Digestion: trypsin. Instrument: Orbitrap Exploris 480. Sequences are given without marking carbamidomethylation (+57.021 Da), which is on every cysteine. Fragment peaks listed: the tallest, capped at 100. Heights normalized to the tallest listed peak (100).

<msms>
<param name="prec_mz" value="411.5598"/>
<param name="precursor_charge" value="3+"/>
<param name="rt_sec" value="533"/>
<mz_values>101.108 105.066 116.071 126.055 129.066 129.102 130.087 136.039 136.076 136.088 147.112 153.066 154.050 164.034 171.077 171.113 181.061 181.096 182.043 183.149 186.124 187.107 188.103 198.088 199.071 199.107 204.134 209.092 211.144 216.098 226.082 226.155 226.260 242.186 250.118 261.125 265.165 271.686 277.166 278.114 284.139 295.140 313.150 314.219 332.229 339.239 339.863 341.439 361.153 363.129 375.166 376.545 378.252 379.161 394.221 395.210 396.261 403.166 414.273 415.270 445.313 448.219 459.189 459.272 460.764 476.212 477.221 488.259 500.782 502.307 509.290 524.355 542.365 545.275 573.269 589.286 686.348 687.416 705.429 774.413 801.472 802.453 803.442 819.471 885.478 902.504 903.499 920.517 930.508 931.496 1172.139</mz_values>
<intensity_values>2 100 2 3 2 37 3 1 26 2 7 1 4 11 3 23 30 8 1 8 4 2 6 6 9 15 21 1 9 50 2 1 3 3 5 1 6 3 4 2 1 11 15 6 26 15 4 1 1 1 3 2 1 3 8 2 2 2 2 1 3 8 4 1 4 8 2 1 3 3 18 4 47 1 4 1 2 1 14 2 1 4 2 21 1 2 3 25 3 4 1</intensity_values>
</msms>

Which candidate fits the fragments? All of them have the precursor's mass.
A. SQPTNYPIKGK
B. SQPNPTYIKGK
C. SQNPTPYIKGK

Candidate A. Matched ions (b and y): 13 for A, 9 for B and 7 for C.

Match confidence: near certain
Ions assigned:
| m/z | ion |
|---|---|
| 101.108 | immonium K |
| 129.102 | y1-H2O |
| 130.087 | y1-NH3 |
| 136.076 | immonium Y |
| 147.112 | y1 |
| 171.113 | int(PT-CO) |
| 181.096 | int(PT-H2O) |
| 183.149 | int(PI-CO) |
| 186.124 | y2-H2O |
| 187.107 | y2-NH3 |
| 188.103 | a2 |
| 198.088 | b2-H2O |
| 199.071 | b2-NH3 |
| 199.107 | int(PT) |
| 204.134 | y2 |
| 211.144 | int(PI) |
| 216.098 | b2 |
| 242.186 | int(IK) |
| 250.118 | int(NY-CO) |
| 261.125 | int(YP) |
| 271.686 | y5++ |
| 278.114 | int(NY) |
| 295.140 | b3-H2O |
| 313.150 | b3 |
| 314.219 | y3-H2O |
| 332.229 | y3 |
| 339.239 | int(PIK) |
| 339.863 | y9+++ |
| 361.153 | int(TNY-H2O) |
| 375.166 | int(NYP) |
| 379.161 | int(TNY) |
| 396.261 | int(PIKG) |
| 445.313 | y4 |
| 460.764 | y8++ |
| 476.212 | int(PTNY) |
| 509.290 | y9++ |
| 542.365 | y5 |
| 573.269 | int(PTNYP) |
| 686.348 | int(PTNYPI) |
| 705.429 | y6 |
| 819.471 | y7 |
| 902.504 | y8-H2O |
| 903.499 | y8-NH3 |
| 920.517 | y8 |